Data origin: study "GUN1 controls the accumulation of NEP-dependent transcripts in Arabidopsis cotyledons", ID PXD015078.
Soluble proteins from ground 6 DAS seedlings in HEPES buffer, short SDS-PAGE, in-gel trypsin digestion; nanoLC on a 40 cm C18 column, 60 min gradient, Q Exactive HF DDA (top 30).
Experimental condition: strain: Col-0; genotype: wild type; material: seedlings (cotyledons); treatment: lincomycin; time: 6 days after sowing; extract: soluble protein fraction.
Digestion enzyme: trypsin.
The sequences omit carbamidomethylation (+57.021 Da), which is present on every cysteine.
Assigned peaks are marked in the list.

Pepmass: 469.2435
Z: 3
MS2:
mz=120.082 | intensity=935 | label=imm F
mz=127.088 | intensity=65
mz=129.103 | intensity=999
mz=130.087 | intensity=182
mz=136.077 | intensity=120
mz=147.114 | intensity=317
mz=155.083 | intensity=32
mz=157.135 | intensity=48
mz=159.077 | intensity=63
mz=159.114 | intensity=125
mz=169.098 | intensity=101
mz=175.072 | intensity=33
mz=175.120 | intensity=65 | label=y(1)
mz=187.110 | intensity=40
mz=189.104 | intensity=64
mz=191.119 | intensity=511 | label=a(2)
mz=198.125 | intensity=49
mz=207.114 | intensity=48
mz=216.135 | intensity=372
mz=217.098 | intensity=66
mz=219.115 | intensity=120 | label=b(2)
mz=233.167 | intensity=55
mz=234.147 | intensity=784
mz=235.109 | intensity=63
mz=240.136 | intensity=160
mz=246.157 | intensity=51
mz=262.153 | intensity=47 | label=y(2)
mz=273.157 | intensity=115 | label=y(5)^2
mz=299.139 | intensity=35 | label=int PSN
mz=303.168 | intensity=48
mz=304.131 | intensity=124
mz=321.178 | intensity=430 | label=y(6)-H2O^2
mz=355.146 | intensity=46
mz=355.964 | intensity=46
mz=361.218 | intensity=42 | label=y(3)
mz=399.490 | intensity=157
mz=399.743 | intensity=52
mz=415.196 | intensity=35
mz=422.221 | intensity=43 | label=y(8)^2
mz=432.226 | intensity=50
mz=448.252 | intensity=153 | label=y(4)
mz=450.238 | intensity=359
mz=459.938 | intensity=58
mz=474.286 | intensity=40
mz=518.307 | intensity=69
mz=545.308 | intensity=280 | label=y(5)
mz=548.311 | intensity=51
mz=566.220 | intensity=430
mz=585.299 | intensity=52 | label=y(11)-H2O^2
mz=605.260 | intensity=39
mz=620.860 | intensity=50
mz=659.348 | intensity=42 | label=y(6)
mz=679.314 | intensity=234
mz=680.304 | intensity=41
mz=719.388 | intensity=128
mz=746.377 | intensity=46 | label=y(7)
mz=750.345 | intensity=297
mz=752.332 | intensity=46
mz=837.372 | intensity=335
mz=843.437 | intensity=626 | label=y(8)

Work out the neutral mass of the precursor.
The neutral mass is 1404.709 Da, from (m/z − 1.00728) × 3.

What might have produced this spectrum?
AFESKPSNPSVSR
ID confidence: almost certain, 99%

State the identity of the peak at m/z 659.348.
m/z 659.348 is y(6): the last 6 residues (NPSVSR), charge 1+.

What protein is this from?
Uncharacterized protein T5M16.14 (T5M16.14, Q9CAQ1), residues 515 to 527; number of other genes with the same peptide: 3.